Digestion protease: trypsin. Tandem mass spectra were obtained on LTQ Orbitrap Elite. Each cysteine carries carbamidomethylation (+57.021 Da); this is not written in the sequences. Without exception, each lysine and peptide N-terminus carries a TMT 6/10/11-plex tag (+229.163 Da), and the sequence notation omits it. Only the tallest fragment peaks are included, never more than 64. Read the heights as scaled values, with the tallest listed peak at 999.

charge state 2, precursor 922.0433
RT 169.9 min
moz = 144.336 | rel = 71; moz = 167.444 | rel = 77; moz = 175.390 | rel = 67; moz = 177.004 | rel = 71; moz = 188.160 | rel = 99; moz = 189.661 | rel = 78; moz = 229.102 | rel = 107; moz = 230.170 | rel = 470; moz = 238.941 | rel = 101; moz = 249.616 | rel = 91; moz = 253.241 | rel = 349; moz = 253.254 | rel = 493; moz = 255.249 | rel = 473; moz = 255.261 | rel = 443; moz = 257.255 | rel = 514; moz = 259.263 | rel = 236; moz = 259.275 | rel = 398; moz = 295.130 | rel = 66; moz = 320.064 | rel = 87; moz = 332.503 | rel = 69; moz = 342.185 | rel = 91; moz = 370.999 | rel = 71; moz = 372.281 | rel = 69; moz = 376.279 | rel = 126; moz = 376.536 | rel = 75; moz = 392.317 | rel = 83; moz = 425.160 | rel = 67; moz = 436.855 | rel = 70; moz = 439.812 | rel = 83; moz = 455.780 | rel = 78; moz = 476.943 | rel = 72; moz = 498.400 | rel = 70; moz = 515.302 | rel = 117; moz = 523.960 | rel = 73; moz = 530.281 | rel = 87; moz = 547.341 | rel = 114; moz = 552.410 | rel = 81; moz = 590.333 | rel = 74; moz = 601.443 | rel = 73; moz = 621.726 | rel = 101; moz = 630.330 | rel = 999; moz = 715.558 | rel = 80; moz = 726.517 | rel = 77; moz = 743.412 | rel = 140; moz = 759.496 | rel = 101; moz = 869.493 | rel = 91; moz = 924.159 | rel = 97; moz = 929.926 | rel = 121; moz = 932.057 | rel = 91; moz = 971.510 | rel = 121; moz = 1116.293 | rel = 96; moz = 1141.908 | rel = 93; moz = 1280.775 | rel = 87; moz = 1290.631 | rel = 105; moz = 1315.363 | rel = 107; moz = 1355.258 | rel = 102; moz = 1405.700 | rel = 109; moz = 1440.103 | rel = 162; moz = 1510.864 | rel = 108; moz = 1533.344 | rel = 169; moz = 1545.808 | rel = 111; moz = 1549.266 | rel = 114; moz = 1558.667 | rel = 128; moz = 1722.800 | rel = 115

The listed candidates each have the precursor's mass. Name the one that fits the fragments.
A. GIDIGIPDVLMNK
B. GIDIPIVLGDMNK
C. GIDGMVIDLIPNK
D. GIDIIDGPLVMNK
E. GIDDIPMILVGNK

Candidate E. Totals of matched b and y ions: 2 for A, 2 for B, 2 for C, 2 for D and 7 for E.

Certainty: near certain
Peaks accounted for: b4 630.330 | tag ion 230.170 | b5 743.412 | y1 376.279 | b7 971.510 | b3 515.302 | y3 547.341 | y5 759.496 | a2 372.281